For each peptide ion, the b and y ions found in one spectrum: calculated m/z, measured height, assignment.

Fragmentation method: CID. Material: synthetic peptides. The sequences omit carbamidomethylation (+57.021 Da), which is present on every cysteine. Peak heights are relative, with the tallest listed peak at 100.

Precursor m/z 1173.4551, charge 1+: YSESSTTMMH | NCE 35
ion 794.317: 100 (y_7), ion 1018.386: 70 (b_9), ion 923.360: 61 (y_8), ion 620.253: 43 (y_5),
ion 887.345: 38 (b_8), ion 519.205: 37 (y_4), ion 707.285: 36 (y_6), ion 418.158: 24 (y_3),
ion 1010.392: 23 (y_9), ion 467.177: 12 (b_4), ion 756.305: 6 (b_7), ion 554.209: 4 (b_5)

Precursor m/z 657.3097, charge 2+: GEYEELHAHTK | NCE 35
ion 564.278: 100 (y_9++), ion 593.315: 72 (y_5), ion 858.363: 38 (b_7), ion 456.257: 38 (y_4),
ion 929.400: 35 (b_8), ion 835.442: 35 (y_7), ion 706.399: 31 (y_6), ion 1066.459: 30 (b_9),
ion 584.257: 24 (b_10++), ion 964.485: 20 (y_8), ion 385.219: 19 (y_3), ion 608.220: 16 (b_5),
ion 248.160: 13 (y_2), ion 1167.506: 12 (b_10), ion 1127.548: 10 (y_9), ion 721.304: 10 (b_6),
ion 350.135: 9 (b_3), ion 479.177: 8 (b_4), ion 482.746: 8 (y_8++), ion 418.225: 2 (y_7++),
ion 465.204: 2 (b_8++), ion 187.071: 1 (b_2), ion 297.161: 1 (y_5++)

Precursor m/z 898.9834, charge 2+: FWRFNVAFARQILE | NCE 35
ion 825.449: 100 (y_13++), ion 825.457: 100 (b_13++), ion 1307.711: 81 (y_11), ion 648.343: 76 (b_10++),
ion 947.531: 66 (y_8), ion 768.915: 57 (b_12++), ion 876.494: 47 (y_7), ion 921.473: 44 (b_7),
ion 1068.541: 43 (b_8), ion 1160.642: 43 (y_10), ion 712.373: 37 (b_11++), ion 850.436: 34 (b_6),
ion 1139.578: 31 (b_9), ion 1046.599: 29 (y_9), ion 729.425: 28 (y_6), ion 751.367: 27 (b_5),
ion 490.256: 20 (b_3), ion 658.388: 16 (y_5), ion 732.410: 16 (y_12++), ion 334.155: 9 (b_2),
ion 654.359: 9 (y_11++), ion 637.325: 7 (b_4), ion 1295.680: 5 (b_10), ion 570.293: 5 (b_9++),
ion 474.269: 3 (y_8++), ion 502.287: 3 (y_4), ion 261.145: 2 (y_2), ion 374.229: 2 (y_3),
ion 1463.812: 1 (y_12), ion 1536.822: 1 (b_12), ion 461.240: 1 (b_7++), ion 1423.738: 1 (b_11)

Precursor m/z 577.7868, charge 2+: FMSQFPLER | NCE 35
ion 876.457: 100 (y_7), ion 514.298: 51 (y_4), ion 661.367: 42 (y_5), ion 279.116: 22 (b_2),
ion 641.275: 21 (b_5), ion 494.207: 13 (b_4), ion 438.732: 13 (y_7++), ion 789.425: 10 (y_6),
ion 366.148: 7 (b_3), ion 980.455: 5 (b_8), ion 504.253: 5 (y_8++), ion 304.162: 3 (y_2),
ion 417.246: 2 (y_3), ion 1007.498: 2 (y_8), ion 851.412: 2 (b_7), ion 175.119: 1 (y_1),
ion 738.328: 1 (b_6), ion 331.187: 1 (y_5++), ion 395.216: 1 (y_6++)